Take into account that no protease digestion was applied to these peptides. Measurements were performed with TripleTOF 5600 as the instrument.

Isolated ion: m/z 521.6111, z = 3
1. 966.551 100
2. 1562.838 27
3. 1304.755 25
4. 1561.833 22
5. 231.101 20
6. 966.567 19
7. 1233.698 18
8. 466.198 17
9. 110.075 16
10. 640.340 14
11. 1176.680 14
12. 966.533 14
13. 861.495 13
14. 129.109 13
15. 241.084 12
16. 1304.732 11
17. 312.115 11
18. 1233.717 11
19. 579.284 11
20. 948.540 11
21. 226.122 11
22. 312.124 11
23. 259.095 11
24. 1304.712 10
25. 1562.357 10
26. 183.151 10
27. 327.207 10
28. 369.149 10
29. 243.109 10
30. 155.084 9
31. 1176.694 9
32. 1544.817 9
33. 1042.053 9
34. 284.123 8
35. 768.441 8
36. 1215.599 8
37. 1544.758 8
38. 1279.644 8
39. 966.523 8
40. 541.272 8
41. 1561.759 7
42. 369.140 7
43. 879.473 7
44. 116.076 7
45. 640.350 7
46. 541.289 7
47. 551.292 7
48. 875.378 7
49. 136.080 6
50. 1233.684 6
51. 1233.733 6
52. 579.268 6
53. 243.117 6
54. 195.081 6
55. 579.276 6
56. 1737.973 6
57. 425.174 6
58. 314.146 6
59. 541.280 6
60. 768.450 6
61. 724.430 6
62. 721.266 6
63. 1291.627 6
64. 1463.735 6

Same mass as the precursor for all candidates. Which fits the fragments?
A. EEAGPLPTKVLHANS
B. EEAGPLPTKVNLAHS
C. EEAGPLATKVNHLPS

Option B, EEAGPLPTKVNLAHS.

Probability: 0.99
Assigned peaks: internal AGP 226.122, a_2 231.101, b_2-18 241.084, y_2 243.109, b_2 259.095, b_3-18 312.115, y_3 314.146, internal PTK 327.207, b_4-18 369.140, b_5-18 466.198, y_5 541.272, b_6-18 579.276, y_6 640.340, y_7 768.441, y_9-18 948.540, y_9 966.533, y_11 1176.680, y_12 1233.698, y_13 1304.732, p 1562.838